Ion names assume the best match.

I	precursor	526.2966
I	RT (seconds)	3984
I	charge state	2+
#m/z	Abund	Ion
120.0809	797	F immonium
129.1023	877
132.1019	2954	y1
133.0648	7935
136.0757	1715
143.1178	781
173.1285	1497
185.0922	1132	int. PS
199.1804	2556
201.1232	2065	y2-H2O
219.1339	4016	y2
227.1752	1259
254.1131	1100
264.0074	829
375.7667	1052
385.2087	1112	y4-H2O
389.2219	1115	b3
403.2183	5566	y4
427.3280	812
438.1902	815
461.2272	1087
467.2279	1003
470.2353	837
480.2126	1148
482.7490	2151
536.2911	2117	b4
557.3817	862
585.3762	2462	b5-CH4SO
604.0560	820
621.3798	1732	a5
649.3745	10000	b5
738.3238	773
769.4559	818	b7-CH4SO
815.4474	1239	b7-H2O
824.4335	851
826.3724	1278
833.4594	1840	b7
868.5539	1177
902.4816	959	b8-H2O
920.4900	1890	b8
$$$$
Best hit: KM(ox)IFIPSSI - confident
Mods: oxidation on M2
Mass error: +0.3 ppm
Matched intensity: 56%
Bond coverage: 5 of 8
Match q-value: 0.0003
Protein match: Estradiol 17-beta-dehydrogenase 11 (HSD17B11, Q8NBQ5)
Taxon: Homo sapiens
Measured neutral mass: 1050.579 Da

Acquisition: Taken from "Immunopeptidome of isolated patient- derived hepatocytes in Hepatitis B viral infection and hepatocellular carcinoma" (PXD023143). The specimen is from Homo sapiens. Experimental condition: extract: HLA-I bound peptides (immunoprecipitation). The workflow contained no protease digestion step. MS/MS on Orbitrap Fusion Lumos, fragmentation by HCD.